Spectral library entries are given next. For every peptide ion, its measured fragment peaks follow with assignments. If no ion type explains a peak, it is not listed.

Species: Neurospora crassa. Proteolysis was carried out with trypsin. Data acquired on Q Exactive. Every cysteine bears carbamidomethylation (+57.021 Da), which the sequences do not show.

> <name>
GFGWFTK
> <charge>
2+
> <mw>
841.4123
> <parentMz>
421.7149
idx	mass	rel. int.	ion
1	120.081	100.0	immonium F
2	129.103	16.7	y(1)-H2O
3	130.087	9.8	y(1)-NH3
4	147.113	13.7	y(1)
5	159.092	6.8	immonium W
6	177.103	61.2	a(2)
7	187.088	2.0	b(2)-H2O
8	205.098	7.2	b(2)
9	221.129	2.5	FT-CO internal
10	230.150	4.2	y(2)-H2O
11	244.109	19.7	b(3)-H2O
12	248.161	18.2	y(2)
13	249.124	3.6	FT internal
14	377.218	2.9	y(3)-H2O
15	391.177	3.5	FGW internal
16	395.230	12.6	y(3)
17	492.224	2.4	GWFT internal
18	581.309	2.8	y(4)
19	620.318	2.1	y(5)-H2O
20	638.332	16.3	y(5)
//
Confidence: 99%

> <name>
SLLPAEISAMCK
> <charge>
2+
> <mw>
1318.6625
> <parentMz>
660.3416
idx	mass	rel. int.	ion
1	104.053	9.7	immonium M
2	129.103	47.9	y(1)-H2O
3	130.087	19.4	y(1)-NH3
4	133.043	10.0	immonium C(cam)
5	147.113	28.0	y(1)
6	173.129	100.0	a(2)
7	201.124	81.3	b(2)
8	298.140	35.0	PAE internal
9	307.145	31.7	y(2)
10	411.225	13.5	LPAE internal
11	438.189	16.9	y(3)
12	503.740	10.6	y(9)(2+)
13	509.221	12.4	y(4)
14	551.281	7.8	y(10)-H2O(2+)
15	569.291	7.5	PAEISA internal
16	593.329	7.4	b(6)-H2O
17	596.252	29.7	y(5)
18	709.337	16.6	y(6)
19	838.379	23.3	y(7)
20	909.420	21.3	y(8)
21	1006.473	28.0	y(9)
//
Confidence: 99%